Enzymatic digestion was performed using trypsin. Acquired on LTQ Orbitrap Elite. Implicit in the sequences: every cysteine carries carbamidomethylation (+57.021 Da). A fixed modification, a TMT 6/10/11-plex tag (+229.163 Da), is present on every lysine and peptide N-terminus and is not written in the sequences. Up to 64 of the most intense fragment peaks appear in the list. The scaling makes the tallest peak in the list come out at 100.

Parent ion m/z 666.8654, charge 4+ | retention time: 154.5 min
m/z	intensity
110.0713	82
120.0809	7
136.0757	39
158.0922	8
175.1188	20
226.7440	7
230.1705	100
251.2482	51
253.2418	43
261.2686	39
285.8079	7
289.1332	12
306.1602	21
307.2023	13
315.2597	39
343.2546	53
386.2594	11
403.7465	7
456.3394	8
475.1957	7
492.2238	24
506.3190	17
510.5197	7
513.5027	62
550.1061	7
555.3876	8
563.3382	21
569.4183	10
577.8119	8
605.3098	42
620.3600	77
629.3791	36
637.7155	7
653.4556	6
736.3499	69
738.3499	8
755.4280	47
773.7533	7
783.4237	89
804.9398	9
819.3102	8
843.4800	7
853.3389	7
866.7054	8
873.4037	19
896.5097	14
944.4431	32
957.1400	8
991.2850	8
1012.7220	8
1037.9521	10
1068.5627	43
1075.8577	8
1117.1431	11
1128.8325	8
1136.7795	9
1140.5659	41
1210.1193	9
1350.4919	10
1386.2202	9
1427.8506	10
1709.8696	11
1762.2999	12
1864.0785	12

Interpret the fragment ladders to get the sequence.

For the precursor at m/z 666.8654 in charge state 4+, the neutral mass is 2663.432 Da.

For the y series, read from the C-terminus and start from water plus a proton (19.018):
y1 175.1188: +156.1010 = R
y2 306.1602: +131.0414 = M
y(n) 492.2238: +186.0636 = a gap that fits W, or A + D, or E + G (order open)
y(n) 605.3098: +113.0860 = L/I
y(n) 736.3499: +131.0401 = M
y(n) 873.4037: +137.0538 = H
y(n) 944.4431: +71.0394 = A
y(n) 1140.5659: +196.1228 = a gap that fits P + V (order open)
Going from the last y ion to the whole peptide (MH+): 1523.87 = residues not identified by this step

b ions read from the N-terminal end; the starting point is a proton (1.007):
b1 343.2546: +342.2473 = L/I with the terminal +229.16
b2 506.3190: +163.0644 = Y
b3 563.3382: +57.0192 = G
b4 620.3600: +57.0218 = G
b5 783.4237: +163.0637 = Y
b6 896.5097: +113.0860 = L/I
b8 1068.5627: +172.0530 = a gap that fits D + G (order open)

Across the two ladders, b 1068.5627 to the complement of y 1140.5659: 456.32 = a gap that fits K(+229.16) + V (order open)

Sequence with mass gaps: LYGGYL{172.0530}{456.32}{196.1228}AHML{186.0636}MR. L is written for L/I.

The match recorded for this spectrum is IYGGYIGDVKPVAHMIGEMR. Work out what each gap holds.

172.0530: GD, 172.048 by calculation
456.32: VK(tmt), 456.326 by calculation
196.1228: PV, 196.121 by calculation
186.0636: GE, 186.064 by calculation
Its calculated mass is 2663.433 Da, and the precursor gives 2663.432.

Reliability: 0.99
Fragment matches: imm H at 110.07, imm Y at 136.08, y1-NH3 at 158.09, y1 at 175.12, intact tag at 230.17, y2-NH3 at 289.13, y2 at 306.16, a1 at 315.26, b1 at 343.25, y4-NH3 at 475.20, y4 at 492.22, b2 at 506.32, b3 at 563.34, y5 at 605.31, b4 at 620.36, int GDVK at 629.38, int VKPV at 653.46, y6 at 736.35, a5 at 755.43, b5 at 783.42, y7 at 873.40, b6 at 896.51, y8 at 944.44, b8 at 1068.56, y10 at 1140.57